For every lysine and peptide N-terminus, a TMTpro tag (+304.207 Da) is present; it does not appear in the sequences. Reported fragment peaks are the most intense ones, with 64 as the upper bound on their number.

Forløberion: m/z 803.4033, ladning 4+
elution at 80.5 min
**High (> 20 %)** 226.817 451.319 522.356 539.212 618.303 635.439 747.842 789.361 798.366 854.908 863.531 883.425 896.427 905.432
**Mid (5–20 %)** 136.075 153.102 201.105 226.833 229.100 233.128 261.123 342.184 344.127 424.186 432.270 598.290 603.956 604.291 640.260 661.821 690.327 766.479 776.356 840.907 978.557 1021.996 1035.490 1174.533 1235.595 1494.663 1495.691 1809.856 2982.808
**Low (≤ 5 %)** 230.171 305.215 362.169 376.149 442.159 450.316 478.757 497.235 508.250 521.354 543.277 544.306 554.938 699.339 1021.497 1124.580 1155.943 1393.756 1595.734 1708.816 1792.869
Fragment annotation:
451.319	y1 +K
522.356	y2 +A
635.439	y3 +I
766.479	y4 +M
863.531	y5 +P
432.270	y5++
978.557	y6 +D
1235.595	b7
618.303	b7++
661.821	b8++ +S
690.327	b9++ +G
747.842	b10++ +D
1595.734	b11 +T
798.366	b11++
1708.816	b12 +I
854.908	b12++
1809.856	b13 +T
905.432	b13++
1035.490	b15++ +PY
1174.533	b17++ +YD
789.361	b11-H2O++
896.427	b13-H2O++
201.105	PM-CO internal
229.100	PM internal
233.128	PY-CO internal
261.123	PY internal
342.184	PMI internal
344.127	DPM internal
362.169	TPY internal
376.149	YDP internal
424.186	PYY internal
442.159	YYD internal
539.212	PYYD internal
136.075	Y immonium
305.215	cleaved tag
Candidates:
  RYEYGFDSGDTITPYYDPMIAK | 99%
PTMs: only the fixed ones
Molecular formula: C135[13C]14H218N28[15N]4O44S
Share of listed intensity explained: 79%
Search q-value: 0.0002
From protein: Pyruvate carboxylase (Bd3578, Q6MHG7)
Species: Bdellovibrio bacteriovorus
Order not shown by the fragments: R1-D7, P14-Y15

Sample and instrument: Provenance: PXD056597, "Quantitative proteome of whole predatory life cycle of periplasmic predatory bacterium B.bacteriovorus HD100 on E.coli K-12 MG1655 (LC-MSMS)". Sample organism: Bdellovibrio bacteriovorus HD100. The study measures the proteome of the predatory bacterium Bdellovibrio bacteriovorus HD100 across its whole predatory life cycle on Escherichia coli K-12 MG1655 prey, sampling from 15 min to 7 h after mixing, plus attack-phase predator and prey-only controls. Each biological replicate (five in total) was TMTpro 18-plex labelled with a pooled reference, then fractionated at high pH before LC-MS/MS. Sample conditions: strain: HD100 and K-12 MG1655; material: cell pellet; genotype: wild type; medium: Ca/HEPES buffer. The protease here was trypsin. Which instrument? Orbitrap Fusion Lumos.